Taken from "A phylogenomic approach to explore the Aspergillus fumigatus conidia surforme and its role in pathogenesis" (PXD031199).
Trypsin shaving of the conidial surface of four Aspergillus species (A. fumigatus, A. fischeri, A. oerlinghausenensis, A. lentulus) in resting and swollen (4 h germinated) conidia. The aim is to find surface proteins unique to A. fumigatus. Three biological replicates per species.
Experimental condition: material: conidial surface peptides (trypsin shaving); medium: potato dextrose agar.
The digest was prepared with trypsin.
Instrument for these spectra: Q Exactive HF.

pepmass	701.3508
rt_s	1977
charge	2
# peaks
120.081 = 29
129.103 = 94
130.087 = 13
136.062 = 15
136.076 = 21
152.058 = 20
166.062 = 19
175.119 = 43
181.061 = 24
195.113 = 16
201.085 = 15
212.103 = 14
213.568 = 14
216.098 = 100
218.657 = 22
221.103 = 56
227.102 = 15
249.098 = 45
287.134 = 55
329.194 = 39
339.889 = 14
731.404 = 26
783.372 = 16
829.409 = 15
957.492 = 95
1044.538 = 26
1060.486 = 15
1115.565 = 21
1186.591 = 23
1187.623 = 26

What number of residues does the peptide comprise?
Residue count: 13.

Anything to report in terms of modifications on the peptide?
No, none.

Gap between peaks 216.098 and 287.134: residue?
The spacing comes out at 71.036. That corresponds to alanine (A), residue mass 71.037.

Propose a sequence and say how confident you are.
SQAASPELEQSVR
Assignment confidence: near certain
Close rivals: none in contention

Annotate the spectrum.
175.119 [y1]; 216.098 [b2]; 227.102 [PE internal]; 287.134 [b3]; 731.404 [y6]; 957.492 [y8]; 1044.538 [y9]; 1115.565 [y10]; 1186.591 [y11]

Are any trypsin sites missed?
Missed cleavages: none.